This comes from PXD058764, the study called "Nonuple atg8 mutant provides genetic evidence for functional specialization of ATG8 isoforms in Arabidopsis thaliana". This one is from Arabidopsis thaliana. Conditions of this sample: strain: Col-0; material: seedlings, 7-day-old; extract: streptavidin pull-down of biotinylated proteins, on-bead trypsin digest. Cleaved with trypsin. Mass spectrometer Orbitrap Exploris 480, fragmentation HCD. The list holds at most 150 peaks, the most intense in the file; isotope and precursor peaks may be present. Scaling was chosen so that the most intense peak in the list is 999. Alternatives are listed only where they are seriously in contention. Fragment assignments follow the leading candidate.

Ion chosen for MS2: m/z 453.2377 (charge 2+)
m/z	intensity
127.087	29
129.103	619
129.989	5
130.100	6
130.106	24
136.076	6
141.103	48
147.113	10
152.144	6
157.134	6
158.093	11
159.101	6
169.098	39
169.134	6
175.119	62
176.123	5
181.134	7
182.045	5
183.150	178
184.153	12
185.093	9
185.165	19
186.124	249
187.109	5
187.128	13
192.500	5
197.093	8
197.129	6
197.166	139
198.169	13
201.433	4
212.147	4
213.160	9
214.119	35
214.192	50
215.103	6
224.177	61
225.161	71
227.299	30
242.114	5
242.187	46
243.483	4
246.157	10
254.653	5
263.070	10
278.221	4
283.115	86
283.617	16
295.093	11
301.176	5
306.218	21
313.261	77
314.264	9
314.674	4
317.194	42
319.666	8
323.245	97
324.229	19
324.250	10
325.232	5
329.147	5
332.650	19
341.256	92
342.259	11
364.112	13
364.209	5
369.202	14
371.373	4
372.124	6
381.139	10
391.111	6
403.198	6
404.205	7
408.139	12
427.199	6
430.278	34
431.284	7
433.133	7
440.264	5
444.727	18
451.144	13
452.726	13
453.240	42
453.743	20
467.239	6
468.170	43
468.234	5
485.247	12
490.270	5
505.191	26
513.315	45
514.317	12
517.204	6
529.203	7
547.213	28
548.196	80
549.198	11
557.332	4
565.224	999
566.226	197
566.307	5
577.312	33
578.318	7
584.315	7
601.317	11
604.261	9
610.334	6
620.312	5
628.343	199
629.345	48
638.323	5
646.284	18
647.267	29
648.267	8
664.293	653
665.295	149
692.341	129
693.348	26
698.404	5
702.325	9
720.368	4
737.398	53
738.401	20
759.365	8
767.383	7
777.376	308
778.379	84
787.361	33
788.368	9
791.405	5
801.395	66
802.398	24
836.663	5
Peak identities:
- 158.09: y1-NH3
- 169.13: internal VP-CO
- 175.12: y1
- 176.12: y1 isotope
- 185.09: internal PS
- 185.17: internal IV-CO
- 197.13: internal VP
- 213.16: internal IV
- 214.19: a2
- 224.18: b2-H2O
- 225.16: b2-NH3
- 242.11: internal PSG
- 242.19: b2
- 283.12: y5++
- 283.62: y5++ isotope
- 313.26: a3
- 314.26: a3 isotope
- 323.25: b3-H2O
- 324.23: b3-NH3
- 324.25: b3-H2O isotope
- 325.23: b3-NH3 isotope
- 332.65: y6++
- 341.26: b3
- 342.26: b3 isotope
- 364.11: y3-NH3
- 381.14: y3
- 391.11: internal PSGC[+45.9877]
- 444.73: p-NH3++
- 451.14: y4-NH3
- 453.24: p++
- 453.74: p++ isotope
- 468.17: y4
- 547.21: y5-H2O
- 548.20: y5-NH3
- 549.20: y5-NH3 isotope
- 565.22: y5
- 566.23: y5 isotope
- 646.28: y6-H2O
- 647.27: y6-NH3
- 648.27: y6-NH3 isotope
- 664.29: y6
- 665.30: y6 isotope
- 759.37: y7-H2O
- 777.38: y7
- 778.38: y7 isotope
Potential peptides:
  KIVPSGC[+45.9877]R	very strong, 99%
Mods: methylthio (MMTS) blocking on C7; Monoisotopic mass: 904.4623 Da; Precursor error: -1.6 ppm; Cleavages seen: 6 of 7; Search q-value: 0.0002; Observed mass: 904.461 Da; Residues the ladder does not order: G6-C7